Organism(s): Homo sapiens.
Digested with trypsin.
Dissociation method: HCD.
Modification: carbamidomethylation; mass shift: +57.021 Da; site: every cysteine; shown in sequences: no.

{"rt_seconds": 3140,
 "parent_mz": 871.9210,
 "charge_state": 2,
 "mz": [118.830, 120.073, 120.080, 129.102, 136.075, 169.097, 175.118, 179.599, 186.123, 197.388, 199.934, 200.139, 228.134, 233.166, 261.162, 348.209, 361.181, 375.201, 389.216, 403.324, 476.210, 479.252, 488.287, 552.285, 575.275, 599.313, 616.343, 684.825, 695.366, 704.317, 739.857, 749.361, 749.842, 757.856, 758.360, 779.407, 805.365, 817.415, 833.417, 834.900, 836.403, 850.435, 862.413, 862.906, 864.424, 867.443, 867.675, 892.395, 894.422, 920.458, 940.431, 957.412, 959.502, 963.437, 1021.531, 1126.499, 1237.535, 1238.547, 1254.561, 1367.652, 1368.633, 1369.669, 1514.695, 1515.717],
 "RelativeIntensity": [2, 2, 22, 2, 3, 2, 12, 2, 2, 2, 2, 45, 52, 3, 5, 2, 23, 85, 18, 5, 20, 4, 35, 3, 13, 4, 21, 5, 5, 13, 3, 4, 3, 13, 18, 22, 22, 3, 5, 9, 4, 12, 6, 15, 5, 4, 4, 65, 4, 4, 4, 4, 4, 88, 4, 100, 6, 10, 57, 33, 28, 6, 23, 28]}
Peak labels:
y1 +R: 175.118
y3 +GE: 361.181
y4 +D: 476.210
y5 +V: 575.275
y6 +E: 704.317
y7 +T: 805.365
y8 +S: 892.395
y9 +A: 963.437
y10 +Y: 1126.499
y11 +Q: 1254.561
y12 +L: 1367.652
y13 +F: 1514.695
y13²⁺: 757.856
b2 +NI: 228.134
b3 +F: 375.201
b4 +L: 488.287
b5 +Q: 616.343
b6 +Y: 779.407
b7 +A: 850.435
y11-NH3: 1237.535
b5-NH3: 599.313
b7-NH3: 833.417
b8-NH3: 920.458
a2: 200.139
p-H2O²⁺: 862.413
p-NH3²⁺: 862.906
int(FLQ): 389.216
Imm-F: 120.080
Imm-Y: 136.075
y13²⁺ 13C: 758.360
y11-NH3 13C: 1238.547
Peptide candidates:
#1 NIFLQYASTEVDGER selected as M+1 (confidence 90%)
Molecular formula: C76H116N20O27
Calculated monoisotopic mass: 1740.8319 Da
Cleavages seen: 12 of 14
Protein match: Electrogenic aspartate/glutamate antiporter SLC25A12, mitochondrial (SLC25A12, O75746)
Neutral mass: 1741.827 Da (M+1 peak)
Residues whose order the peaks leave open: N1-I2, G13-E14